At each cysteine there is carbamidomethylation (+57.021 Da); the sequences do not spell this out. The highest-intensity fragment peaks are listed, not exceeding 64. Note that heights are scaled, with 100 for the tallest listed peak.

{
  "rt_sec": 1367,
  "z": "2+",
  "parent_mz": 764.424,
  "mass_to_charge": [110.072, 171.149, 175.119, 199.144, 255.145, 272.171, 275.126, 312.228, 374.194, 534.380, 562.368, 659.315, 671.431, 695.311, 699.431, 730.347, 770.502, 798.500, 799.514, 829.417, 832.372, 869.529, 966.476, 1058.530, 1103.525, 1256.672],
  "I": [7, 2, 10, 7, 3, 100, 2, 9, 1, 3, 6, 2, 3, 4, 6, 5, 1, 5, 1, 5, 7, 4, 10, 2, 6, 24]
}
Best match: VVLLHHVAGSQDPR, very high, 99%
Modifications: none; Formula: C67H110N22O19; Monoisotopic mass: 1526.8318 Da; Bond coverage: 9 of 13; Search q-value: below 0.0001; Protein match: Conserved domain protein (MXAN_3291, Q1D783); Taxon: Myxococcus xanthus
What each peak is: 110.07 (imm(H)), 171.15 (a2), 175.12 (y1), 199.14 (b2), 255.15 (y2-NH3), 272.17 (y2), 275.13 (internal HH), 312.23 (b3), 374.19 (internal HHV), 534.38 (a5), 562.37 (b5), 659.32 (y6), 671.43 (a6), 699.43 (b6), 730.35 (y7), 770.50 (a7), 798.50 (b7), 829.42 (y8), 869.53 (b8), 966.48 (y9), 1103.53 (y10), 1256.67 (b12)

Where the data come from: This one is from Myxococcus xanthus DK 1622. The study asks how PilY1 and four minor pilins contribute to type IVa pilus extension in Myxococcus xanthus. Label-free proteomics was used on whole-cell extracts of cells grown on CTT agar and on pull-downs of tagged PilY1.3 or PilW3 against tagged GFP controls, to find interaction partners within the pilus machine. The sample: strain: DK1622 derivative. Digestion: trypsin. The instrument was Q Exactive.